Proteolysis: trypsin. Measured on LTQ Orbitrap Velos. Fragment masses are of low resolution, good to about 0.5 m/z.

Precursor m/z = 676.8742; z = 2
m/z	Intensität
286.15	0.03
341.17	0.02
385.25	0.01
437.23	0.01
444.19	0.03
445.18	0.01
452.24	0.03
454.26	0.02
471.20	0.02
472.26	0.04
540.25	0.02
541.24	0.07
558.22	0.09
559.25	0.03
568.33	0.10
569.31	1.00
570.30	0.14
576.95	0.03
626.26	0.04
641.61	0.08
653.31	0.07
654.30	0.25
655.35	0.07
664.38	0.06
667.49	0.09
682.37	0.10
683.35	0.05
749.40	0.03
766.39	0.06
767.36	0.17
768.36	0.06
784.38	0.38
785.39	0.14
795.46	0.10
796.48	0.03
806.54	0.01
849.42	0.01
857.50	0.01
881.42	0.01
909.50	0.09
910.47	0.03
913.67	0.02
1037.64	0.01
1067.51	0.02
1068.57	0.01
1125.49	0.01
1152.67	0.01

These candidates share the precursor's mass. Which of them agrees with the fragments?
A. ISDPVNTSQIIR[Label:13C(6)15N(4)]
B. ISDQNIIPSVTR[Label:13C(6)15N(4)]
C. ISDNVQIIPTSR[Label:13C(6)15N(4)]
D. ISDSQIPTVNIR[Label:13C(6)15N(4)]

B, namely ISDQNIIPSVTR[Label:13C(6)15N(4)].

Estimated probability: 0.99
Assigned peaks:
- 286.15: y2 +TR[Label:13C(6)15N(4)]
- 385.25: y3 +V
- 472.26: y4 +S
- 569.31: y5 +P
- 682.37: y6 +I
- 795.46: y7 +I
- 909.50: y8 +N
- 576.95: y10^2 +DQ
- 444.19: b4
- 558.22: b5 +N
- 784.38: b7 +II
- 881.42: b8 +P
- 1067.51: b10 +SV
- 664.38: y6-H2O
- 540.25: b5-H2O
- 541.24: b5-NH3
- 653.31: b6-H2O
- 654.30: b6-NH3
- 766.39: b7-H2O
- 767.36: b7-NH3
- 445.18: b4 M+1
- 559.25: b5 M+1
- 570.30: y5 M+1
- 655.35: b6-NH3 M+1
- 683.35: y6 M+1
- 768.36: b7-NH3 M+1
- 785.39: b7 M+1
- 796.48: y7 M+1
- 910.47: y8 M+1
- 1068.57: b10 M+1